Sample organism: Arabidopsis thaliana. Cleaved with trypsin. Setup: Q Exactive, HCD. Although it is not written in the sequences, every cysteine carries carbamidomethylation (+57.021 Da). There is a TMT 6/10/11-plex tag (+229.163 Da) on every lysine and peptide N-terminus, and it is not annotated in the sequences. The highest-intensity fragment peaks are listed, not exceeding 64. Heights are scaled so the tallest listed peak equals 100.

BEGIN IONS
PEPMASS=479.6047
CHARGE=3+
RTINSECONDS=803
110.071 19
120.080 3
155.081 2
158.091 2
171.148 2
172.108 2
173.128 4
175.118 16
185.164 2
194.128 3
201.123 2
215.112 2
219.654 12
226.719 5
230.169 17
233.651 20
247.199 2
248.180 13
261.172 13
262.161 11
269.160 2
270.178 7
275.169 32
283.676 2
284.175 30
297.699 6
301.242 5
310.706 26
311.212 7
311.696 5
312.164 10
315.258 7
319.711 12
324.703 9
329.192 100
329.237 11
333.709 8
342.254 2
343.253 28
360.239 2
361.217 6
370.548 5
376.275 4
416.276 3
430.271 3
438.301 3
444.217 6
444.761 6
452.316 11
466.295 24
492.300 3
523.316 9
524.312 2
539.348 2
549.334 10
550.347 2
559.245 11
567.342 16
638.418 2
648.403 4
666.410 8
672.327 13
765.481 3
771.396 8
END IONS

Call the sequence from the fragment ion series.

Precursor: m/z 479.6047; charge: 3+; neutral mass: 1435.792 Da.

y series | from C-terminus | start H2O + H+ (19.018):
y1 175.118: +156.100 = R
y3 329.192: +154.074 = perhaps G + P (order unknown)
y4 444.217: +115.025 = D
y5 559.245: +115.028 = tentatively D
y6 672.327: +113.082 = L/I
y7 771.396: +99.069 = V
Gap between the last y ion and the whole peptide (MH+): 665.40 = an unresolved gap

b series, N-terminal end first, starting from the mass of a proton (1.007):
b1 329.237: +328.230 = V with the terminal +229.16
b2 466.295: +137.058 = H
b3 567.342: +101.047 = T
b4 666.410: +99.068 = V
b5 765.481: +99.071 = V

Partial sequence: VHTVVL[gap 115.028]D[gap 154.074]R. Read L as L or I.

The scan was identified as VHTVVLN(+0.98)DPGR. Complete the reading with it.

N(+0.98) accounts for the 115.028 gap (calc. 115.027).
PG accounts for the 154.074 gap (calc. 154.074).
Calculated mass 1435.799 Da; observed 1435.792 Da.

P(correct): 0.99
Annotated peaks: 110.071 imm. H, 155.081 int. PG, 158.091 y1-NH3, 173.128 int. TV-CO, 175.118 y1, 201.123 int. TV, 215.112 y2-NH3, 230.169 whole tag, 233.651 b2++, 275.169 b3-H2O++, 284.175 b3++, 301.242 a1, 312.164 y3-NH3, 324.703 b4-H2O++, 329.192 y3, 329.237 b1, 333.709 b4++, 438.301 a2, 444.217 y4, 466.295 b2, 539.348 a3, 549.334 b3-H2O, 559.245 y5, 567.342 b3, 638.418 a4, 648.403 b4-H2O, 666.410 b4, 672.327 y6, 765.481 b5, 771.396 y7